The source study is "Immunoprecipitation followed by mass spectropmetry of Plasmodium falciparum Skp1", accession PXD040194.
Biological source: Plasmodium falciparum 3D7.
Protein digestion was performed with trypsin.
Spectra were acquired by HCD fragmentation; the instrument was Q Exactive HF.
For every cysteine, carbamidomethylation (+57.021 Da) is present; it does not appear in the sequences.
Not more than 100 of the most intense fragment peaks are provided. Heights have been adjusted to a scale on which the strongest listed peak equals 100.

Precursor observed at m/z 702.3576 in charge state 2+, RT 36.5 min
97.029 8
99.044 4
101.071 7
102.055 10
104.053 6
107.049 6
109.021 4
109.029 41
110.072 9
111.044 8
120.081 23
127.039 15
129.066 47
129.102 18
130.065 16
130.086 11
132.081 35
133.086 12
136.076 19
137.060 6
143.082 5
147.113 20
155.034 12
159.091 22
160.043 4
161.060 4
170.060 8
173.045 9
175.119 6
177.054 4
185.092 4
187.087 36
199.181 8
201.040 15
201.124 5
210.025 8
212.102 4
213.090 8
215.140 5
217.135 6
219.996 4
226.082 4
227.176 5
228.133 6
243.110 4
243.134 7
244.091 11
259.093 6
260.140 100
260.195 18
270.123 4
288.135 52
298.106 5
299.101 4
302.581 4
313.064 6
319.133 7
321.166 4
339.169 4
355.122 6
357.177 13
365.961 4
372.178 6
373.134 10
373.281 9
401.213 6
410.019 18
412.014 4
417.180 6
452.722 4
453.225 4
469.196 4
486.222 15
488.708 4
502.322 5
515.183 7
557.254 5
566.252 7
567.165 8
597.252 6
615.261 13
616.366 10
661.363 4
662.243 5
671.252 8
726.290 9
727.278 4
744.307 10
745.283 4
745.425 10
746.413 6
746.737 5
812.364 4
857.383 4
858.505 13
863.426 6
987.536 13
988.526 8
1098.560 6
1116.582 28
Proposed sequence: TWEELENEILK
Confidence: confident
Formula: C63H98N14O22
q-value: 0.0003
Protein: Glycerol-3-phosphate dehydrogenase [NAD(+)] (PF3D7_1216200, Q8I5P5)
Protein positions: 298-308
Precursor neutral mass: 1402.701 Da
Residues the ladder does not order: T1-W2, L5-E6
Peak labels: imm(E) 102.055 | y1-H2O 129.102 | y1-NH3 130.086 | y1 147.113 | imm(W) 159.091 | a2 260.140 | y2 260.195 | b2-H2O 270.123 | b2 288.135 | internal LEN-H2O 339.169 | internal ENE-H2O 355.122 | internal LEN 357.177 | internal EEL 372.178 | internal ENE 373.134 | y3 373.281 | b3 417.180 | internal ELEN 486.222 | y4 502.322 | y5 616.366 | y7 858.505 | y8 987.536 | y9-H2O 1098.560 | y9 1116.582